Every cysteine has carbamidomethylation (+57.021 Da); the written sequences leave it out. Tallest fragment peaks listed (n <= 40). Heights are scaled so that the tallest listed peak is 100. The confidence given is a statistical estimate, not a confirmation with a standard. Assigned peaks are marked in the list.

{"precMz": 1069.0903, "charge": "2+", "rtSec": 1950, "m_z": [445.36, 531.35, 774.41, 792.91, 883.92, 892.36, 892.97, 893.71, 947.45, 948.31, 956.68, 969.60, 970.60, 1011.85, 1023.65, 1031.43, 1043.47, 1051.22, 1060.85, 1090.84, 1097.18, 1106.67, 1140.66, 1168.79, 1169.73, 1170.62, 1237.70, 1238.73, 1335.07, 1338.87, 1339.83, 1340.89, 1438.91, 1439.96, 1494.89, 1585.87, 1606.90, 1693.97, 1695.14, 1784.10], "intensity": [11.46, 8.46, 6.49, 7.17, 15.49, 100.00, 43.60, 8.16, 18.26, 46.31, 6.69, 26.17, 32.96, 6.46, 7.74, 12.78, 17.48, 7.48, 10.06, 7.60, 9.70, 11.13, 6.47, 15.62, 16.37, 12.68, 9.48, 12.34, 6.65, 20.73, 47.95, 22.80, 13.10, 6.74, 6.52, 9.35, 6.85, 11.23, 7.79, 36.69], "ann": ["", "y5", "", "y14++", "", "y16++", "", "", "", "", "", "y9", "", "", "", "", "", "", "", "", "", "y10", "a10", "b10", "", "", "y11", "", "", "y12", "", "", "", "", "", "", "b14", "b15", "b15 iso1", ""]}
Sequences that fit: {"LIQPTFVTMHPVEISPLSK": "90%"}
Modified residues: none; Calculated mass: 2136.1653 Da; Precursor error: +0.4 ppm; Matched intensity: 33%; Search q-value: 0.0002; Source protein: Lysine--tRNA ligase (lysS, A0AAC9QSX8); Protein positions: 366-384; Protein's organism: Eubacterium limosum; Residues the ladder does not order: L1-Q3, P4-T5, F6-V7, P11-I14, P16-K19

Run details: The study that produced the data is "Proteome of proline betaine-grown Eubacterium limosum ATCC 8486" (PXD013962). The sample is from Eubacterium limosum. Conditions of this sample: strain: ATCC 8486; material: cells; medium: defined medium with 50 mM proline betaine; treatment: growth substrate proline betaine. Proteins were cut into peptides with trypsin. Source instrument: Orbitrap Fusion. Fragment tolerance: 0.5 m/z.